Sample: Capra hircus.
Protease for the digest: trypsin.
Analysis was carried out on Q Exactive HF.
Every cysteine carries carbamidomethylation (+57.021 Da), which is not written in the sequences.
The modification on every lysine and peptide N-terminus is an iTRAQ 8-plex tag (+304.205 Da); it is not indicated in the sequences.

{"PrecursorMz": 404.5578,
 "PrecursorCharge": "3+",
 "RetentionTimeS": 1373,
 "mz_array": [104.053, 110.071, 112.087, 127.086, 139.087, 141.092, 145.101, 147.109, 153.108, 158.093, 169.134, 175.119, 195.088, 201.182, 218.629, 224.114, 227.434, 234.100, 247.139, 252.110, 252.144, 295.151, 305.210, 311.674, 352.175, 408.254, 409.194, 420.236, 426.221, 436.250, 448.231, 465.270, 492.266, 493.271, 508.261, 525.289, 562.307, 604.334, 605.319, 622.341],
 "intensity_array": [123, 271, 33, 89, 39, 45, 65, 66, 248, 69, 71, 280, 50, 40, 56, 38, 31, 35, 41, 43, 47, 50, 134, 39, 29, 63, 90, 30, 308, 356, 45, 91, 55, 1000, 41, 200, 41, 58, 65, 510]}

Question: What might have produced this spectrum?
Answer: MGPPVGGHR
Chance of being right: 0.99

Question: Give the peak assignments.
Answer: b2 at 493.271, y6 at 622.341, b1 at 436.250, y4 at 426.221, y1 at 175.119, immonium H at 110.071, y5 at 525.289, cleaved tag at 305.210, immonium M at 104.053, y4-NH3 at 409.194, y1-NH3 at 158.093, y6-NH3 at 605.319, a1 at 408.254, y2-NH3 at 295.151, GH internal at 195.088, PVGGH internal at 448.231, GGH internal at 252.110, y5-NH3 at 508.261, y6^2 at 311.674, immonium R-NH3 at 112.087, y3-NH3 at 352.175

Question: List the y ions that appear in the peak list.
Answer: y1, y4, y5 and y6.

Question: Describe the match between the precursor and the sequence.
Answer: Calc. m/z 404.5589, error -2.6 ppm.